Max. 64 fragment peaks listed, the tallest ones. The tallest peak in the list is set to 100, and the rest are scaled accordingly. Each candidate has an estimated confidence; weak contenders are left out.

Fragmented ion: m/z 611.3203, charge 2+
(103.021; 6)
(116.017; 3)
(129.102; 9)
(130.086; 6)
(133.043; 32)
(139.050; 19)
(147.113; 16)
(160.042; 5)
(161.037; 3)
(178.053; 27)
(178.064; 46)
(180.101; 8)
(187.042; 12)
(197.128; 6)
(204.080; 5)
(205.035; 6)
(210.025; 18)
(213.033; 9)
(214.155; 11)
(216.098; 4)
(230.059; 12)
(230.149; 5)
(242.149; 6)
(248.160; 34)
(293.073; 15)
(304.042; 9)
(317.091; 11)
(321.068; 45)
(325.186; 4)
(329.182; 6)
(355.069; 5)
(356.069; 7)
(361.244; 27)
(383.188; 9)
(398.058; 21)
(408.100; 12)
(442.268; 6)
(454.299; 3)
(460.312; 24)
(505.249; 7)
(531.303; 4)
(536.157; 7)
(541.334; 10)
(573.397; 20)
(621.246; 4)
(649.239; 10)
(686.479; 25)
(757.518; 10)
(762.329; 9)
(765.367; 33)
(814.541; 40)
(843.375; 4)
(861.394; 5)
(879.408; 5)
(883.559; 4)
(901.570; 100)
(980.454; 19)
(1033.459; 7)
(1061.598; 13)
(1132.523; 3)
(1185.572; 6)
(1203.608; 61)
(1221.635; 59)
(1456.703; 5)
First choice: C(cam)C(cam)SGAIIVLTK 99%
Modifications: carbamidomethylation on C1 and carbamidomethylation on C2 | Molecular formula: C51H92N14O16S2 | Precursor error: +0.3 ppm | Matched intensity: 57% | Cleavages seen: 10 of 10 | Species: Homo sapiens | Observed mass: 1220.626 Da | Order not fixed by the main ion series: none
Fragment assignments: y1-H2O (129.102) | y1-NH3 (130.086) | a1 (133.043) | y1 (147.113) | int SGA (216.098) | y2-H2O (230.149) | int GAI (242.149) | y2 (248.160) | a2 (293.073) | b2 (321.068) | int SGAI (329.182) | y3 (361.244) | b3 (408.100) | y4 (460.312) | y10++ (531.303) | b5 (536.157) | y5 (573.397) | a6 (621.246) | b6 (649.239) | y6 (686.479) | y7 (757.518) | b7 (762.329) | y8 (814.541) | b8-H2O (843.375) | b8 (861.394) | y9-H2O (883.559) | y9 (901.570) | y10 (1061.598) | p (1221.635)

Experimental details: The analysed material came from Homo sapiens. Experimental condition: strain: HEK293; material: nuclear extract; extract: biotinylated RNA oligonucleotide pull-down. Peptides were generated by digestion with trypsin. The instrument in this experiment was Q Exactive. Note that fragments of known charge are reported as if singly charged.